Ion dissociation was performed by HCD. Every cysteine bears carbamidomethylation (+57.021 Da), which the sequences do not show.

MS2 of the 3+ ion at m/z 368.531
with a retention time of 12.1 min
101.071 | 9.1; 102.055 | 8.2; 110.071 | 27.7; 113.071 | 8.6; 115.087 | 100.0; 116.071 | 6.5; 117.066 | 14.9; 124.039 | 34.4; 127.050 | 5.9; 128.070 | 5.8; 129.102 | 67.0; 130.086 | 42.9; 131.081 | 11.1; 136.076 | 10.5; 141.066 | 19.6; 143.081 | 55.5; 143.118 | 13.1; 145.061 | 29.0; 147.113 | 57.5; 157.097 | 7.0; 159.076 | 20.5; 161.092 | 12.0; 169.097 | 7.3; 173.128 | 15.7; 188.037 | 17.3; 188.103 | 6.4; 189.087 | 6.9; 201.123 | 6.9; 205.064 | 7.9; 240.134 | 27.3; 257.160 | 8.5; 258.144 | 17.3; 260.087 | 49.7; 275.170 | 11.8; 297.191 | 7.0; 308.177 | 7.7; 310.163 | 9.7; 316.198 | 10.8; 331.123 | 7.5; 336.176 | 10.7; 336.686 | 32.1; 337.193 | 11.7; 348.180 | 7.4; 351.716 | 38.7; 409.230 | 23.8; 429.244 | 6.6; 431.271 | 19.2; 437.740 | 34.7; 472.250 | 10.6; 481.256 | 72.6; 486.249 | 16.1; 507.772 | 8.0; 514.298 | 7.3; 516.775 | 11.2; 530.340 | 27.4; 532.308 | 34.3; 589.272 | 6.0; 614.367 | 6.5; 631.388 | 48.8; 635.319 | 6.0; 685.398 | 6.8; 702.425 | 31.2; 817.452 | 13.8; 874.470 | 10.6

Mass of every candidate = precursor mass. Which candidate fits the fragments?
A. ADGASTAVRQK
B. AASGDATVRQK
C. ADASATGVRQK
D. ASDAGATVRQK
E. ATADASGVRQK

Best fit: B
For the b and y ions, the match counts are 7 for A, 15 for B, 5 for C, 10 for D and 5 for E.

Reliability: high
Labelled peaks: 101.071 [immonium Q], 115.087 [a2], 117.066 [internal SG-CO], 127.050 [internal SG-H2O], 129.102 [y1-H2O], 130.086 [y1-NH3], 131.081 [internal AS-CO], 141.066 [internal AS-H2O], 143.081 [b2], 145.061 [internal SG], 147.113 [y1], 159.076 [internal AS], 173.128 [internal TV-CO], 201.123 [internal TV], 257.160 [y4-NH3++], 258.144 [y2-NH3], 260.087 [internal SGD], 275.170 [y2], 316.198 [y5++], 331.123 [internal ASGD], 351.716 [y6++], 409.230 [y7++], 431.271 [y3], 437.740 [y8++], 472.250 [y9-H2O++], 481.256 [y9++], 507.772 [y10-H2O++], 516.775 [y10++], 530.340 [y4], 614.367 [y5-NH3], 631.388 [y5], 685.398 [y6-NH3], 702.425 [y6], 817.452 [y7], 874.470 [y8]